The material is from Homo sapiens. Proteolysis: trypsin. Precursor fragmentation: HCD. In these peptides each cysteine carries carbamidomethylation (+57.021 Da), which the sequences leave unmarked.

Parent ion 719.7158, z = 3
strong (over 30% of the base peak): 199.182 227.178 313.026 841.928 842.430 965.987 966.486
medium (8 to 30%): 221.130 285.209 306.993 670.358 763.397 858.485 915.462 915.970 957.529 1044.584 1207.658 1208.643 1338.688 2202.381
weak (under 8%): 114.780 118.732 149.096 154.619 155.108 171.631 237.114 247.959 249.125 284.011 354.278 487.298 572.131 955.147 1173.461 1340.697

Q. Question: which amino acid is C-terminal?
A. R, arginine.

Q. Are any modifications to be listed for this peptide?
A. Nope.

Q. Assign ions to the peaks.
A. y4 (487.298) | y7 (858.485) | y9 (1044.584) | y10 (1207.658) | y11 (1338.688) | y14^2 (841.928) | y15^2 (915.462) | y16^2 (965.987) | b2 (227.178) | a2 (199.182) | internal TF-CO (221.130) | internal TF (249.125) | y14^2 M+1 (842.430) | y15^2 M+1 (915.970) | y16^2 M+1 (966.486)

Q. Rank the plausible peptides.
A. LITFGTWMYSVNKEQLAR (99%)

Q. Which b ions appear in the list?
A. b2.

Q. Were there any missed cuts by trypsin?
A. 1 missed: after K13.

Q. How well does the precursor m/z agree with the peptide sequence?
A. That is an error of +7.7 ppm, since the calculated m/z is 719.7102.

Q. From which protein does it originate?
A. Baculoviral IAP repeat-containing protein 8 (BIRC8, Q96P09), residues 8 to 25.